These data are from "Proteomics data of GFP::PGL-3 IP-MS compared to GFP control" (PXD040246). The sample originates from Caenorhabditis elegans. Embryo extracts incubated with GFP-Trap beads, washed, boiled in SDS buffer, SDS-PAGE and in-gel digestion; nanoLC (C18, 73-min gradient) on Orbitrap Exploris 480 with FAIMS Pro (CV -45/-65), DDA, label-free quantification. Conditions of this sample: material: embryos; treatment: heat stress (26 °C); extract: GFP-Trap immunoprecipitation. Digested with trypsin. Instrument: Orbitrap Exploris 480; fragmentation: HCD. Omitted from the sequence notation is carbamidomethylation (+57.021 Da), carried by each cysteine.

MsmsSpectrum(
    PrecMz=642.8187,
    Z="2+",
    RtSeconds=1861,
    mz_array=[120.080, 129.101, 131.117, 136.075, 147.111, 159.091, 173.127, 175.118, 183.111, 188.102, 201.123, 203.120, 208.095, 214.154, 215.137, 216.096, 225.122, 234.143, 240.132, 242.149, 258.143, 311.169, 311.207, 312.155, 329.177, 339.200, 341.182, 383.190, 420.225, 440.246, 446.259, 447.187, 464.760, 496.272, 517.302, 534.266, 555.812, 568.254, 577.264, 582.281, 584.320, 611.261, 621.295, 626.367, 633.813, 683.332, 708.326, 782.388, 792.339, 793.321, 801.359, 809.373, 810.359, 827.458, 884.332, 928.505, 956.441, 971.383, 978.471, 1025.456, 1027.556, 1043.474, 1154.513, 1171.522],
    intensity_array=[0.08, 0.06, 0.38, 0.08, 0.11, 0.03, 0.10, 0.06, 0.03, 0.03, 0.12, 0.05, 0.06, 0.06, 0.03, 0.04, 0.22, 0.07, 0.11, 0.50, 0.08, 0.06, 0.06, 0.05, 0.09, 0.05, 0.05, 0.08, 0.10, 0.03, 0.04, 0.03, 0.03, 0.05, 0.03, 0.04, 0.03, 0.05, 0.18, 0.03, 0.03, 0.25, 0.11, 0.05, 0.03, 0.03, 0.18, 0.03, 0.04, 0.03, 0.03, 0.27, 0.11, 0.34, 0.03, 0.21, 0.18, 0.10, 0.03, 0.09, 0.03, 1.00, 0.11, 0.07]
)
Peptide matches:
1. IQSFTSSNWSK, probability 0.90
PTMs: none
Elemental formula: C57H85N15O19
Precursor mass error: +6.4 ppm
Cleavages seen: 10 of 10
Protein: FACT complex subunit ssrp1-B (hmg-3, O01683)
Position in protein: 84-94
Matched peaks:
120.080  F immonium
129.101  y1-H2O
147.111  y1
159.091  W immonium
188.102  int. QS-CO
214.154  a2
216.096  int. QS
225.122  b2-NH3
234.143  y2
242.149  b2
311.169  b3-H2O
312.155  b3-NH3
329.177  b3
420.225  y3
534.266  y4
577.264  y10-H2O²⁺
621.295  y5
633.813  parent-H2O²⁺
708.326  y6
792.339  y7-NH3
809.373  y7
956.441  y8
1025.456  y9-H2O
1043.474  y9
1154.513  y10-NH3
1171.522  y10